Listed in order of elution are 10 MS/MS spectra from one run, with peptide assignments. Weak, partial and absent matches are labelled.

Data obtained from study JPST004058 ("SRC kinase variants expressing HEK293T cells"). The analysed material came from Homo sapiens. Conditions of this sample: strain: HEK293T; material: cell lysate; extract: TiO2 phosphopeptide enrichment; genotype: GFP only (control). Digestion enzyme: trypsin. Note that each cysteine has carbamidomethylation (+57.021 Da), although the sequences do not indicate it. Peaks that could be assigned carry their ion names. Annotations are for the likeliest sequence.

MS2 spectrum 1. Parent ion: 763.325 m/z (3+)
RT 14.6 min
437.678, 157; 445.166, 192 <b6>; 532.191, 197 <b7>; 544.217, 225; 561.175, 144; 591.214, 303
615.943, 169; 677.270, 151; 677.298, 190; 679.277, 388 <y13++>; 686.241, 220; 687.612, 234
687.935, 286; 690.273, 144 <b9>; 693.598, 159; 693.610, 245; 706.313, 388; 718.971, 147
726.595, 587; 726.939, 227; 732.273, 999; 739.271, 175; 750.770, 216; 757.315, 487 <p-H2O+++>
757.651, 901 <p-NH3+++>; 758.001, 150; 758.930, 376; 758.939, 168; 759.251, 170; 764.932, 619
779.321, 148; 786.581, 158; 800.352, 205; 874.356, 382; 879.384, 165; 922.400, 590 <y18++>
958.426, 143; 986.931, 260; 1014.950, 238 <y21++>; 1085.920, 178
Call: DGSGGASGTLQPSSGGGSSNS(ph)RER (long shot); DGSGGASGTLQPSSGGGSS(ph)NSRER (long shot); DGSGGASGTLQPSSGGGS(ph)SNSRER (long shot); DGSGGASGTLQPSS(ph)GGGSSNSRER (long shot)
The doubt is over which residue is modified.

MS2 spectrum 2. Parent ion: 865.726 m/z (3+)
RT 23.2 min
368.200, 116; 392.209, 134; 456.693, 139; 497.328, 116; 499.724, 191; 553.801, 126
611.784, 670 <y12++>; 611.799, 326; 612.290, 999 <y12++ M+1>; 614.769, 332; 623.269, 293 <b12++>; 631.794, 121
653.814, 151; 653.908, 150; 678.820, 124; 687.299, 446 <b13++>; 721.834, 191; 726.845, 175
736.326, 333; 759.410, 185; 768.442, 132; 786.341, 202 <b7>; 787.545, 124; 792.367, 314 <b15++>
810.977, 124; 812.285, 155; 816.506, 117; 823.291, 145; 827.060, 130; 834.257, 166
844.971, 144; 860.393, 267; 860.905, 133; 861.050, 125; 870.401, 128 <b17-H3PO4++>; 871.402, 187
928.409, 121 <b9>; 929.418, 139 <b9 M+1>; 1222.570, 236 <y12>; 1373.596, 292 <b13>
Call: RDGEAQEAASETQPLSS(ph)PPTAASSK (toss-up); RDGEAQEAASETQPLS(ph)SPPTAASSK (long shot); RDGEAQEAASETQPLSSPPTAAS(ph)SK (long shot); RDGEAQEAASETQPLSSPPTAASS(ph)K (long shot)
The doubt is over which residue is modified.

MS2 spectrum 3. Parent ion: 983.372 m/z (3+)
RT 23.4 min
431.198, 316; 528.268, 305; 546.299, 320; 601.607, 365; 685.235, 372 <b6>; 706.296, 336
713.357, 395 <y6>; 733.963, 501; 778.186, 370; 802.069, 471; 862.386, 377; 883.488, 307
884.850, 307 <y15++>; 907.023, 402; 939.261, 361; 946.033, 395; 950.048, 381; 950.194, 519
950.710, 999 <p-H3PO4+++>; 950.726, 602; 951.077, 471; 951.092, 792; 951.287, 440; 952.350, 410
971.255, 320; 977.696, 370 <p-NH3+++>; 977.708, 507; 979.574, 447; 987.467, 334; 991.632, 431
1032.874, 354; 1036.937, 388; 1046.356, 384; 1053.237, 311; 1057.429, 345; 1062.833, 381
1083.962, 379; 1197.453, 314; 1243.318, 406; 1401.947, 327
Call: DDSTHES(ph)LSQES(ph)ESEEDGIHVDSQK (long shot); DDSTHES(ph)LSQESES(ph)EEDGIHVDSQK (long shot); DDSTHESLS(ph)QES(ph)ESEEDGIHVDSQK (long shot)
The doubt is over which residue is modified.

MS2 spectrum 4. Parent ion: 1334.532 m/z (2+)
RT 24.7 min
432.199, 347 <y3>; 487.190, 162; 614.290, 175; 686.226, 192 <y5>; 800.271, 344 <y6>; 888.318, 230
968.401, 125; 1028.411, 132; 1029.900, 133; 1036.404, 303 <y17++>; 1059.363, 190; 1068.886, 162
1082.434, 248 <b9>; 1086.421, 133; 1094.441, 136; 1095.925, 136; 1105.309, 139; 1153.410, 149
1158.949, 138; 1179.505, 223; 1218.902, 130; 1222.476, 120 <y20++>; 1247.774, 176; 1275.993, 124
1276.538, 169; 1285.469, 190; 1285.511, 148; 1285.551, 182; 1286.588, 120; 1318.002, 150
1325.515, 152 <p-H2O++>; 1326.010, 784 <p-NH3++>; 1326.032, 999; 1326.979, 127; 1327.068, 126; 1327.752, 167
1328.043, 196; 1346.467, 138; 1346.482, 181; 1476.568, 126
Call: (pyro)-QLQEDQENNLQDNQTSNSS(ph)PCR (likely); (pyro)-QLQEDQENNLQDNQTSNS(ph)SPCR (long shot)
The doubt is over which residue is modified.

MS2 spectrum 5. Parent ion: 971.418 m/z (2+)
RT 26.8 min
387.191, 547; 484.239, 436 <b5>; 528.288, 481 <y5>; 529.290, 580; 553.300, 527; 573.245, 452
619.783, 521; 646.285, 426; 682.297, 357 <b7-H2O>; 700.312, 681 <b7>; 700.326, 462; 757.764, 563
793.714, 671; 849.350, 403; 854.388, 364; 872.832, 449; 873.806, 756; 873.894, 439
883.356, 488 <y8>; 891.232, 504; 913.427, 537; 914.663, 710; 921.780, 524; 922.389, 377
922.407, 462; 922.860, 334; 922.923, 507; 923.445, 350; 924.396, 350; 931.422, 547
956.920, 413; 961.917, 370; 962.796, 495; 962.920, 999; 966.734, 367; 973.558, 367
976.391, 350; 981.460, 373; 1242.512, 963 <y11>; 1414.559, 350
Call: VPEASSEPFDTSS(ph)PQAGR (likely); VPEASSEPFDTS(ph)SPQAGR (long shot); VPEASSEPFDT(ph)SSPQAGR (long shot)
The doubt is over which residue is modified.

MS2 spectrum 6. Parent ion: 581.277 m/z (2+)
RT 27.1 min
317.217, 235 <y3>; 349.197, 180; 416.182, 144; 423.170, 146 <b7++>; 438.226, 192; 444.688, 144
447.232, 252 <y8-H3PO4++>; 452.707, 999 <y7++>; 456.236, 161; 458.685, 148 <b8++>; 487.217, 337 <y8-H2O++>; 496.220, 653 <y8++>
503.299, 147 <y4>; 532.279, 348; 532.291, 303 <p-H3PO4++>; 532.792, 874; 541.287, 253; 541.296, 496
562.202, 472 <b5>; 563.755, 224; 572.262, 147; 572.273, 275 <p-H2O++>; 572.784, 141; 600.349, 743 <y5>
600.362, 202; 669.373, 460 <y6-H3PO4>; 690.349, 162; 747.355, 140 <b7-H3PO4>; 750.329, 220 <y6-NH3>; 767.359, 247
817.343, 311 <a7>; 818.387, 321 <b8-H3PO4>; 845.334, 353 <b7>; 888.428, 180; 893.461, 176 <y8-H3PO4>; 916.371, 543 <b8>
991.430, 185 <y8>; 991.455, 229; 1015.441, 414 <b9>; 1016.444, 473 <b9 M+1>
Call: GLSHS(ph)PWAVK (near certain)

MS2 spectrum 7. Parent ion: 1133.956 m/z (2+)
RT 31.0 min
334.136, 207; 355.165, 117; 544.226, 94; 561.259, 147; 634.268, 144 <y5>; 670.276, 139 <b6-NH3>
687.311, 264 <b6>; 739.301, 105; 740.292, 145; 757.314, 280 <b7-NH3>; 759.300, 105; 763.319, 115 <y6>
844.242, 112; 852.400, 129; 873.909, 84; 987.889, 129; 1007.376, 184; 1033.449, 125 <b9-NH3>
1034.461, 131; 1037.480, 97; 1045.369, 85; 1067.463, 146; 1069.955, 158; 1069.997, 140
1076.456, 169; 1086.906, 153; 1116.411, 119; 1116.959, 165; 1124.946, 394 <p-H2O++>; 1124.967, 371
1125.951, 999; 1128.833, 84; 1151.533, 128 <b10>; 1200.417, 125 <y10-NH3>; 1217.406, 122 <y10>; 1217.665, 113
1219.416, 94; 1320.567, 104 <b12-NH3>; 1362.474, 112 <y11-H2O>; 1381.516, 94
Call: QPFADQSLYTADS(ph)ENEEDK (very likely)

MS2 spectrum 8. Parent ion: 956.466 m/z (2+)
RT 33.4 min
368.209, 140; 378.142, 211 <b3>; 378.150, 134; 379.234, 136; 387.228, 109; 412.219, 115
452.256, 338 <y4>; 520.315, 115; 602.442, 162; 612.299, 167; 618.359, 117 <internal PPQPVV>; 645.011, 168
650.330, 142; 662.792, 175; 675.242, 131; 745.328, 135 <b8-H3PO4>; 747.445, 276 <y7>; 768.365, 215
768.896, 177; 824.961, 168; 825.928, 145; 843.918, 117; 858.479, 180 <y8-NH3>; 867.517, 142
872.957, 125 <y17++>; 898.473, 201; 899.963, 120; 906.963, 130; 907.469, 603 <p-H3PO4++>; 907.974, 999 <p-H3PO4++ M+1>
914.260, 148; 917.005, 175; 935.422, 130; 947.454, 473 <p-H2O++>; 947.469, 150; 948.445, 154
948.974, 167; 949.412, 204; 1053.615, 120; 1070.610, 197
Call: S(ph)PLLAGGS(ph)PPQPVVPAHK (very likely)

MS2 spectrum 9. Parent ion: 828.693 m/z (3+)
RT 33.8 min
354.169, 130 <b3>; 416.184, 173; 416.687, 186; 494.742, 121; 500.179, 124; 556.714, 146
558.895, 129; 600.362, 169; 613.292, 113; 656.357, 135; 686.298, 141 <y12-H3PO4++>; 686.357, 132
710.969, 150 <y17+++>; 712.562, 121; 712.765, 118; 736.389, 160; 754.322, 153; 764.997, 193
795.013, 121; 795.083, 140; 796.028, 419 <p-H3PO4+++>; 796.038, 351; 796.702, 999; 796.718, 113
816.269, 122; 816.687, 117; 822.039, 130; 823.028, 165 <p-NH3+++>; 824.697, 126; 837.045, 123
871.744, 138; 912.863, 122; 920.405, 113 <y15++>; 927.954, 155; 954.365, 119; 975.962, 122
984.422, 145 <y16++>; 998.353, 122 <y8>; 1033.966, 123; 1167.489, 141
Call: (pyro)-QLEYQQLEDDKLSQKS(ph)S(ph)SSK (long shot); (pyro)-QLEYQQLEDDKLSQKS(ph)SSS(ph)K (long shot); (pyro)-QLEYQQLEDDKLS(ph)QKS(ph)SSSK (long shot); (pyro)-QLEYQQLEDDKLSQKS(ph)SS(ph)SK (long shot)
The doubt is over which residue is modified.

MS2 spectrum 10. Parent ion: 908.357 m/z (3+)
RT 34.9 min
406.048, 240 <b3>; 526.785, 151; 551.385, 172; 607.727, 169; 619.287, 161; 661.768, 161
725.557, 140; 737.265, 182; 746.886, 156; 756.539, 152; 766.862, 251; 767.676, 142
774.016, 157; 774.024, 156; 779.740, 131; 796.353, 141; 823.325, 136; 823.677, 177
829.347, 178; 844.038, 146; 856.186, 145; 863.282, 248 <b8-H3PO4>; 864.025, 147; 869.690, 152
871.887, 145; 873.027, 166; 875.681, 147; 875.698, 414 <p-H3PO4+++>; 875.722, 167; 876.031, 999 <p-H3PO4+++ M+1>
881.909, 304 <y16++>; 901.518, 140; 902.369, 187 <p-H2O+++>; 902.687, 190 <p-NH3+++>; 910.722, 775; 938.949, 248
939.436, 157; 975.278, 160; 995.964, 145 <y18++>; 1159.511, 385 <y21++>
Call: S(ph)AS(ph)PDDDLGSSNWEAADLGNEERK (toss-up)